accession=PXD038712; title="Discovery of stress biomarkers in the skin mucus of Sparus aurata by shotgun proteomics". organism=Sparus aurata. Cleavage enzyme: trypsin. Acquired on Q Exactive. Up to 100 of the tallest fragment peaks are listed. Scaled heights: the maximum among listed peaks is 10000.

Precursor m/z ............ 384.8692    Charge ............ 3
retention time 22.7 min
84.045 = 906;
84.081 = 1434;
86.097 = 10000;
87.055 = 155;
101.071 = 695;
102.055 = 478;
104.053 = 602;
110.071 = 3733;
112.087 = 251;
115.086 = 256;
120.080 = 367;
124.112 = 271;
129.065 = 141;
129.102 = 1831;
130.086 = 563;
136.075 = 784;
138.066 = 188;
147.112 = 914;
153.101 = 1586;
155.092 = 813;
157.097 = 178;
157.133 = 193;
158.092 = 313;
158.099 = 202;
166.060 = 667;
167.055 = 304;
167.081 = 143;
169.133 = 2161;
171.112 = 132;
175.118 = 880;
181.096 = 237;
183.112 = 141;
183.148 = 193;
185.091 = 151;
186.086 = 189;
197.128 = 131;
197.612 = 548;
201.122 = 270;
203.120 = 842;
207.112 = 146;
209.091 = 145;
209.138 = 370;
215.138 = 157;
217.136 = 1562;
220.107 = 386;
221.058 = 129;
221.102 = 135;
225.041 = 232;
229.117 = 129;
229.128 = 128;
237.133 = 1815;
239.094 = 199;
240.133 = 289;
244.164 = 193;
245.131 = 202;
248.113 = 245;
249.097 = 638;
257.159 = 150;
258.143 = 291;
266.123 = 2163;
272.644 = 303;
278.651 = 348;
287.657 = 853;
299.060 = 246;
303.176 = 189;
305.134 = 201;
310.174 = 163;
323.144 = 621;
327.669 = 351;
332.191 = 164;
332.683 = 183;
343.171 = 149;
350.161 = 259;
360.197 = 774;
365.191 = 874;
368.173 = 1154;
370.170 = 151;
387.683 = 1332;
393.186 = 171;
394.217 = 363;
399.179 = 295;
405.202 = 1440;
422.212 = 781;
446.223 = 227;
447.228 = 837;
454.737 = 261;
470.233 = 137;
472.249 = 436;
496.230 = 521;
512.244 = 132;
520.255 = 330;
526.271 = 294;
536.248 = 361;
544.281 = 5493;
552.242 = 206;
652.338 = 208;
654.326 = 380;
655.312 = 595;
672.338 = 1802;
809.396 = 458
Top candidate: IMVHQPSGGAR (confidence 0.99)
Mods: none
Calculated mass: 1151.5870 Da
Matched intensity: 61%
Cleavages seen: 9 of 10
Species: Sparus aurata
Neutral mass: 1151.586 Da
Residues whose order the peaks leave open: G9-A10
Annotation: 86.097 is imm L/I | 544.281 is y6 | 110.071 is imm H | 266.123 is internal HQ | 237.133 is internal VH | 672.338 is y7 | 217.136 is a2 | 405.202 is y8^2 | 368.173 is internal MVH | 84.045 is imm Q-17 | 175.118 is y1 | 365.191 is internal VHQ | 447.228 is y5 | 360.197 is y4 | 101.071 is imm Q | 104.053 is imm M | 655.312 is y7-17 | 496.230 is internal MVHQ | 809.396 is y8 | 654.326 is y7-18 | 209.138 is internal VH-28 | 327.669 is y7-18^2 | 520.255 is y10^2 | 158.092 is y1-17 | 272.644 is y6^2 | 526.271 is y6-18 | 454.737 is y9^2 | 112.087 is imm R-17 | 446.223 is y9-17^2 | 245.131 is b2 | 186.086 is internal GGA | 303.176 is y3 | 157.097 is internal PS-28 | 185.091 is internal PS | 370.170 is internal QPSG | 343.171 is y4-17 | 167.081 is internal PS-18 | 129.065 is internal GA | 229.128 is y2-17